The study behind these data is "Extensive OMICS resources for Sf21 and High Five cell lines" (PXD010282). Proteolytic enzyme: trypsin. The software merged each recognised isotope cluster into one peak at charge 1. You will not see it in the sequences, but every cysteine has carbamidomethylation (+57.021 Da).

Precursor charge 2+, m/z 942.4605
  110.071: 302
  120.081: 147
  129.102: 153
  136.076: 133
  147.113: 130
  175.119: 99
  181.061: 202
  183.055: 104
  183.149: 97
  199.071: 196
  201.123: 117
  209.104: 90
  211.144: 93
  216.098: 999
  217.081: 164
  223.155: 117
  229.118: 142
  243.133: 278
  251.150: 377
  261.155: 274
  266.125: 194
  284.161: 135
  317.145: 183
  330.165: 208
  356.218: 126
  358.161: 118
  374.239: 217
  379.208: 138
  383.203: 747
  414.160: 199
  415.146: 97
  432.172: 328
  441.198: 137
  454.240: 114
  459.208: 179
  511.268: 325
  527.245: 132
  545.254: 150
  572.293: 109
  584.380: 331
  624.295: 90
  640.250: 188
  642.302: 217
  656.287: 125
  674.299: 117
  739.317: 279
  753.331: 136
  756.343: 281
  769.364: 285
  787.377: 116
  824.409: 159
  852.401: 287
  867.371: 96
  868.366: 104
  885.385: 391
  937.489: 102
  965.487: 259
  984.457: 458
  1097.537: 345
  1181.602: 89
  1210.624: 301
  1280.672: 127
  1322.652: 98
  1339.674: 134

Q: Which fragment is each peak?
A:
ion	m/z
y3	383.203
y4	454.240
y6	642.302
y7	756.343
y8	885.385
y9	984.457
y10	1097.537
y11	1210.624
y12	1339.674
b2	216.098
b3	317.145
b4	432.172
b5	545.254
b6	674.299
b7	787.377
y2-NH3	229.118
y7-NH3	739.317
y8-H2O	867.371
y8-NH3	868.366
b2-NH3	199.071
b4-H2O	414.160
b4-NH3	415.146
b5-H2O	527.245
b6-H2O	656.287
internal AH	209.104
internal TD	217.081
internal HL-CO	223.155
internal LE	243.133
internal HL	251.150
internal GAH	266.125
internal TDL	330.165
internal LEL	356.218
internal DLE	358.161
internal GAHL	379.208
internal TDLE	459.208
imm H	110.071

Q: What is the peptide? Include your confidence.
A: SQTDLELLVENMGAHLN
Assignment confidence: confident